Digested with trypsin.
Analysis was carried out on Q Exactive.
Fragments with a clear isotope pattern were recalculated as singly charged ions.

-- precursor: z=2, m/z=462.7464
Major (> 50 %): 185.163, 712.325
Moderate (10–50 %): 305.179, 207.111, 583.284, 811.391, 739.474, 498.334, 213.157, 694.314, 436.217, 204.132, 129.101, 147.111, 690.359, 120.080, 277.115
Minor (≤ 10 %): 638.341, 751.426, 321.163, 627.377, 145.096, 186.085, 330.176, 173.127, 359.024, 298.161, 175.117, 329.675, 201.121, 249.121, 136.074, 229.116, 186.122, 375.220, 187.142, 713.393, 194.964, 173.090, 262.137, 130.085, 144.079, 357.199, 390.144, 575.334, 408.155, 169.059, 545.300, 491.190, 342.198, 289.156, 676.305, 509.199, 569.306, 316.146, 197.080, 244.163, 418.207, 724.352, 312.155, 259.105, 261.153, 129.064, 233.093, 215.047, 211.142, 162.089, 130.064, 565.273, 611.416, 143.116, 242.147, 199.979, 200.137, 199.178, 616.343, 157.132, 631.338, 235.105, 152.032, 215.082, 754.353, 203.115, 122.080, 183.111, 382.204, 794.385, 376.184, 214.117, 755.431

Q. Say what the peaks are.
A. 147.111 y1 | 204.132 y2 | 305.179 y3 | 436.217 y4 | 583.284 y5 | 712.325 y6 | 811.391 y7 | 213.157 b2 | 342.198 b3 | 129.101 y1-H2O | 130.085 y1-NH3 | 186.122 y2-H2O | 418.207 y4-H2O | 565.273 y5-H2O | 694.314 y6-H2O | 185.163 a2 | 201.121 internal VE-CO | 215.082 internal MT-H2O | 229.116 internal VE | 233.093 internal MT | 249.121 internal EF-CO | 259.105 internal EF-H2O | 277.115 internal EF | 376.184 internal VEF | 390.144 internal EFM-H2O | 408.155 internal EFM | 509.199 internal EFMT | 120.080 imm F

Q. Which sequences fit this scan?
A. LVEFMTGK
How sure: 99%

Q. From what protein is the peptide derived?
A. Large ribosomal subunit protein eL18y (RPL18B, P42791), residues 67 to 74; it is shared, with other genes numbering 4.

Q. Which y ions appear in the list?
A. y1, y2, y3, y4, y5, y6 and y7.